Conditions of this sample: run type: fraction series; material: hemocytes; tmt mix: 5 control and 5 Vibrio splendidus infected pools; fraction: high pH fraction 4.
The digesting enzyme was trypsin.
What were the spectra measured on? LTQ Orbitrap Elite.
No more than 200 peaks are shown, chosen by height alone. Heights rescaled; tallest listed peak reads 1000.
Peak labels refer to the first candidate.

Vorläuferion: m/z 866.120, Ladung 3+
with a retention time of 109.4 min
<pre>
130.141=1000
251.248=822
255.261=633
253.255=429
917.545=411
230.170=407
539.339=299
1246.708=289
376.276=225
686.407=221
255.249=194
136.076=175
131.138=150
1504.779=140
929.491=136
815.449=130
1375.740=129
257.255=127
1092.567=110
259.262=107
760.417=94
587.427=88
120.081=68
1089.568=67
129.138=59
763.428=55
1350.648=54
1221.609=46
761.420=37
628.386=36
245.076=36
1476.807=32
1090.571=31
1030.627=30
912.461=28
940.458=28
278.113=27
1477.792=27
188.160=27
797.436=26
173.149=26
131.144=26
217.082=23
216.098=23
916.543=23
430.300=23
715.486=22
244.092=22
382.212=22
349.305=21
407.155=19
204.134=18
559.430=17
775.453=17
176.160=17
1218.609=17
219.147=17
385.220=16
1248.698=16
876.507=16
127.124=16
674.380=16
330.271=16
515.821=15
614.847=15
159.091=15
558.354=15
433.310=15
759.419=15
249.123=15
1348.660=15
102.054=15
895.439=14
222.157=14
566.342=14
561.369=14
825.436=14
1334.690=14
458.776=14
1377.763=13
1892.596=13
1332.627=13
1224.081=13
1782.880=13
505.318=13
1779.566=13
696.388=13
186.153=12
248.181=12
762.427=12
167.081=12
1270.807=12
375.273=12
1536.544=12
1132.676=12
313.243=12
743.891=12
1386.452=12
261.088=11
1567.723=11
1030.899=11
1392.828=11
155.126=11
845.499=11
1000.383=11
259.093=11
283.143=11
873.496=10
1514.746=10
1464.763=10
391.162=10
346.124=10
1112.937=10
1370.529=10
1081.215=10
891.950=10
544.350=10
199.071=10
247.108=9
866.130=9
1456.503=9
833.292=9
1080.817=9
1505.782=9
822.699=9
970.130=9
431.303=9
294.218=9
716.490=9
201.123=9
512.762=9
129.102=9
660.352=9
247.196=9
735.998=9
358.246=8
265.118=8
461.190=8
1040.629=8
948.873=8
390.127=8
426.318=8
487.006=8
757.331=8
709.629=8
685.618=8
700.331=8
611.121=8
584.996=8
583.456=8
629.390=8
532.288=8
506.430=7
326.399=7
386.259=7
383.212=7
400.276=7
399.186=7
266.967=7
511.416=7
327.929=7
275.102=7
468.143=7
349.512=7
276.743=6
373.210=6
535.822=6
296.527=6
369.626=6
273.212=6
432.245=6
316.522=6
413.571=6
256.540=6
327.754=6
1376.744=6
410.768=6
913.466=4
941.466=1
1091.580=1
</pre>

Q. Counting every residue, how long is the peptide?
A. The peptide has 15 residues.

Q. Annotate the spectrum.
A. 130.141 is reporter ion, 917.545 is b4+, 230.170 is intact tag, 539.339 is y2+, 1246.708 is b7+, 376.276 is y1+, 686.407 is y3+, 136.076 is Imm-Y, 131.138 is reporter ion, 1504.779 is b9+, 929.491 is y5+, 815.449 is y4+, 1375.740 is b8+, 587.427 is b1+, 120.081 is Imm-F, 129.138 is reporter ion, 1350.648 is y8+, 1221.609 is y7+, 245.076 is int. DE, 1030.627 is b5+, 912.461 is y5-NH3+, 278.113 is int. YN, 797.436 is y4-H2O+, 131.144 is reporter ion, 217.082 is int. TD, 216.098 is int. QS, 715.486 is b2+, 244.092 is int. NE, 407.155 is int. EYN, 559.430 is a1+, 127.124 is reporter ion, 515.821 is b5++, 614.847 is b7-H2O++, 102.054 is Imm-E, 566.342 is b6++, 1332.627 is y8-H2O+, 743.891 is b9-H2O++, 259.093 is int. EE, 391.162 is int. NEF, 346.124 is int. TDE, 199.071 is int. TD-H2O, 1505.782 is b9+ isotope, 294.218 is b1++, 716.490 is b2+ isotope, 358.246 is b2++, 1376.744 is b8+ isotope, 913.466 is y5-NH3+ isotope

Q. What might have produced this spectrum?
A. (+229.16)-K(+229.16)QSDITDEEYNEFYK(+229.16) (very strong)

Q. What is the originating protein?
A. Heat shock protein 90kDa beta (MGAL_10B072105, A0A8B6BR27), residues 356 to 370.